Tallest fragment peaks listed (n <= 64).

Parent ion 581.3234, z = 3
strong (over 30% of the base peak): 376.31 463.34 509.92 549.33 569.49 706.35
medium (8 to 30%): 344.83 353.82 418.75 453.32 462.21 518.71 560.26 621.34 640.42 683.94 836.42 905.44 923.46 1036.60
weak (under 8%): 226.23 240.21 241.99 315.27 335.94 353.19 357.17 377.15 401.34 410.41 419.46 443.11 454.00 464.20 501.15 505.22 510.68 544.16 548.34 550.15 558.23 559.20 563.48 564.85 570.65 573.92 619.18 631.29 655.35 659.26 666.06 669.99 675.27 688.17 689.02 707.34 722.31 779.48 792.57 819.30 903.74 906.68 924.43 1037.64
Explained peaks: {"376.31": "y1", "463.34": "y2", "706.35": "y4", "353.82": "y4++", "621.34": "b3", "722.31": "b4", "779.48": "b5", "836.42": "b6", "418.75": "b6++", "923.46": "b7", "462.21": "b7++", "1036.60": "b8", "518.71": "b8++", "640.42": "b10++", "560.26": "y3-H2O", "905.44": "b7-H2O", "453.32": "b7-H2O++", "509.92": "b8-H2O++", "464.20": "y2 isotope", "707.34": "y4 isotope", "924.43": "b7 isotope", "1037.64": "b8 isotope"}
Possible peptides:
* (tmt)-FMITGGSLQDSK(tmt), probability 99%
Chemical formula: C71[13C]8H130N16[15N]2O23S; Calculated monoisotopic mass: 1740.9486 Da; Precursor error: -0.1 ppm; From protein: Deoxyribonuclease TATDN1 (Tatdn1, Q6P8M1); Residues: 47-58; Species: Mus musculus; Precursor neutral mass: 1740.948 Da; Order not shown by the fragments: F1-I3, Q9-D10

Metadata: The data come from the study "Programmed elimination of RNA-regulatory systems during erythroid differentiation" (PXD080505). Species in the dataset: Homo sapiens and Mus musculus. Experimental condition: material: sorted blood reticulocytes; method: TMT multiplexed, SPS-MS3 with FAIMS; fraction: BPRP fraction 05. Digestion enzyme: trypsin. Fragmentation | CID. Low-resolution MS/MS; allow 0.5 m/z on fragment masses.